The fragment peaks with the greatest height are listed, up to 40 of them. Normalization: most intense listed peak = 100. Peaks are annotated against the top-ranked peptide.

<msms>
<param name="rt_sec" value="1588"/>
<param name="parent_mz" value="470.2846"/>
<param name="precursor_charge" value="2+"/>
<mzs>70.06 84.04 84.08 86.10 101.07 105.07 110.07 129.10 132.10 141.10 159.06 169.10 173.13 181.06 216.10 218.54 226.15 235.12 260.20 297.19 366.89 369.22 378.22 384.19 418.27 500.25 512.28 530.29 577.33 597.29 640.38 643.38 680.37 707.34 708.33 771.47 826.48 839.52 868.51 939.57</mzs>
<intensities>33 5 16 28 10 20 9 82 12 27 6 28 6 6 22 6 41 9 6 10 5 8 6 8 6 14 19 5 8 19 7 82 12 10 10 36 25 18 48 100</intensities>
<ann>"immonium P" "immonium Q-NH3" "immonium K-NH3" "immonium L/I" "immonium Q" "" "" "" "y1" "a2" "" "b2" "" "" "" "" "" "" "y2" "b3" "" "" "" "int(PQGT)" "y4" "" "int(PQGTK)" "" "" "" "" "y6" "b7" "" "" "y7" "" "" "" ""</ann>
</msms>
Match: APKPQGTKI (99%)
Calculated mass: 938.5549 Da | Share of listed intensity explained: 41% | Bond coverage: 5 of 8 | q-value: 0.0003 | Protein: DNA-directed RNA polymerase I subunit RPA1 (POLR1A, O95602) | Neutral mass: 938.555 Da

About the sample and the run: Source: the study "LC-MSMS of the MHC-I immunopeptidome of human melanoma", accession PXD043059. The origin of the sample is Homo sapiens. Conditions of this sample: extract: MHC class I immunoprecipitated peptides. The experiment did not involve protease digestion of the sample. Mass spectrometer: orbitrap.